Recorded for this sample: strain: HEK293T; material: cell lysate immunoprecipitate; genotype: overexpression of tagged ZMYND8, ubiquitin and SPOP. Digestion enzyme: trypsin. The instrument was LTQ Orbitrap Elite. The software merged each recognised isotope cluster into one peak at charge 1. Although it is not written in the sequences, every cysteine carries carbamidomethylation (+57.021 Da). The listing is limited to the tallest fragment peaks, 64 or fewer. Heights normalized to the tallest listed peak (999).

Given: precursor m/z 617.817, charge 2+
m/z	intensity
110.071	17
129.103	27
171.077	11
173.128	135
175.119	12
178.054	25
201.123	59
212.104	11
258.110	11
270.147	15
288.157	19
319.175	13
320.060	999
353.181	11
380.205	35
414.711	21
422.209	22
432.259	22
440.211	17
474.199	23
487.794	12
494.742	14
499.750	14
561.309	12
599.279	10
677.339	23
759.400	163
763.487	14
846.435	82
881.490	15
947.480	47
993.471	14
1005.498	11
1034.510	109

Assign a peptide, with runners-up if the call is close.
- SLSTSPTELGSR (high, 99%)

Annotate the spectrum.
y7+ at 759.40 | a2+ at 173.13 | y10+ at 1034.51 | y8+ at 846.44 | b2+ at 201.12 | y9+ at 947.48 | y7++ at 380.21 | y4+ at 432.26 | y8-H2O++ at 414.71 | b3+ at 288.16 | b3-H2O+ at 270.15 | y3+ at 319.18 | y5+ at 561.31 | y1+ at 175.12